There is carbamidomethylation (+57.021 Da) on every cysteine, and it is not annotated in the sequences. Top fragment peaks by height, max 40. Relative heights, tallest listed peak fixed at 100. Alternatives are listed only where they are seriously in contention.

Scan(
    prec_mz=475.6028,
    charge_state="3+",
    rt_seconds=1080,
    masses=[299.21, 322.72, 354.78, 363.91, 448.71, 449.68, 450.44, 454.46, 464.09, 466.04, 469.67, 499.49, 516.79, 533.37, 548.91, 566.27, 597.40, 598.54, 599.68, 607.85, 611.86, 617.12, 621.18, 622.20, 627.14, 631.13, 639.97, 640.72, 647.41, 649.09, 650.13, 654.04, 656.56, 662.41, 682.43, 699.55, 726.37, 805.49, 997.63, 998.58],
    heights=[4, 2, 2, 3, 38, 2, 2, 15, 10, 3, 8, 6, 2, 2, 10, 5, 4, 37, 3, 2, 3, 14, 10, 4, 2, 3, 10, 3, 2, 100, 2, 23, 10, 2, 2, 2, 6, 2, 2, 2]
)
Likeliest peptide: KTVVTGIEM[Oxidation]FRK 0.99
PTMs: oxidation on M9; Molecular formula: C63H109N17O18S; Theoretical neutral mass: 1423.7857 Da; Precursor error: +0.6 ppm; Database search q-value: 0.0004
Explained peaks: 299.21 is y4^2, 363.91 is y5^2, 448.71 is y7^2, 469.67 is prec-18^3, 499.49 is y8^2, 548.91 is y9^2, 597.40 is y4, 598.54 is y10^2, 639.97 is b11^2 or y11-18^2, 649.09 is y11^2, 726.37 is y5, 997.63 is y8

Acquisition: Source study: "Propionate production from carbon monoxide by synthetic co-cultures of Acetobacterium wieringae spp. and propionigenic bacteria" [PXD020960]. Species in the dataset: Acetobacterium wieringae and Anaerotignum neopropionicum DSM 3847. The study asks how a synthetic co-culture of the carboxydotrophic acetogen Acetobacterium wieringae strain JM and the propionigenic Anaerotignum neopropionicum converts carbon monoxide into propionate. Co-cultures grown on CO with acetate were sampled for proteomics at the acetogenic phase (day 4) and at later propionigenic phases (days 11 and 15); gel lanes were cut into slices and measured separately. The sample: strain: Acetobacterium wieringae strain JM + Anaerotignum neopropionicum DSM 3847; material: cell pellet; treatment: carbon monoxide with 20 mM acetate; medium: basal medium with 1 mM formate, 0.1 g/L yeast extract, 20 mM acetate, CO/N2/CO2 (50:30:20) headspace; time: day 4; extract: SDS lysate, in-gel trypsin digest; fraction: gel slice 2. The digestion used trypsin. MS instrument: LTQ Orbitrap | fragmentation: CID. The fragment scans are low resolution (about ±0.5 m/z).